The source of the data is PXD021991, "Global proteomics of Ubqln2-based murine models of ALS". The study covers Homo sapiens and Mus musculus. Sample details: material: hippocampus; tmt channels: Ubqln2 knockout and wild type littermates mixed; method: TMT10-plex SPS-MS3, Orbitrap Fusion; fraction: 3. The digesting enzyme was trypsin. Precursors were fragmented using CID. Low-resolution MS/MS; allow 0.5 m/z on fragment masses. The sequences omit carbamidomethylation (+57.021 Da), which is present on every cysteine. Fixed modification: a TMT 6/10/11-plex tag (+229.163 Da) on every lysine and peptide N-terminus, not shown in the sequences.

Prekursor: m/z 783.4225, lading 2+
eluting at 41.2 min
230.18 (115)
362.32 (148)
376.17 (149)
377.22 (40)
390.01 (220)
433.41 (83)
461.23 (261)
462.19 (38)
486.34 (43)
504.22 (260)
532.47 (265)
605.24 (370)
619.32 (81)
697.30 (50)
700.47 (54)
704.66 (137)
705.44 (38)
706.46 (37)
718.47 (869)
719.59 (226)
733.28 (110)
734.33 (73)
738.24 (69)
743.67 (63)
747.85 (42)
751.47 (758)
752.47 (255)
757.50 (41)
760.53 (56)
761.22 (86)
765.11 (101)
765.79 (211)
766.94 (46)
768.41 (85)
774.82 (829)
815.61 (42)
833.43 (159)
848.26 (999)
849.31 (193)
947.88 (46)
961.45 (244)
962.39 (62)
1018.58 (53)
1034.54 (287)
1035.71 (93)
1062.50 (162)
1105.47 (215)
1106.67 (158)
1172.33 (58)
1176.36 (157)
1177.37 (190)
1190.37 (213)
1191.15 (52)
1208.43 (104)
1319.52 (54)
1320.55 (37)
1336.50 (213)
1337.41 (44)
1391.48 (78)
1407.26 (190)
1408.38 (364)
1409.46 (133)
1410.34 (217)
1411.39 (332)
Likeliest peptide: CAASNDLTQK [99%]
Modifications: only the fixed ones | Elemental formula: C59[13C]8H114N16[15N]2O22S | Calculated monoisotopic mass: 1564.8285 Da | Bonds covered: 9 of 9 | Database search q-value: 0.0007 | Protein match: Kinase suppressor of Ras 2 (Ksr2, Q3UVC0) | Position in protein: 45-54
Ions assigned: 848.26 b6, 718.47 y4, 774.82 precursor-H2O++, 605.24 y3, 1034.54 y7, 461.23 b2, 504.22 y2 or a3, 961.45 b7, 719.59 y4 13C, 390.01 b1, 1105.47 y8, 1190.37 b9, 849.31 b6 13C, 1062.50 b8, 833.43 y5, 1106.67 y8 13C, 1176.36 y9, 376.17 y1, 362.32 a1, 733.28 b5, 1035.71 y7 13C, 619.32 b4, 962.39 b7 13C, 1172.33 b9-H2O, 700.47 y4-H2O, 486.34 y2-H2O, 815.61 y5-H2O, 377.22 y1 13C, 462.19 b2 13C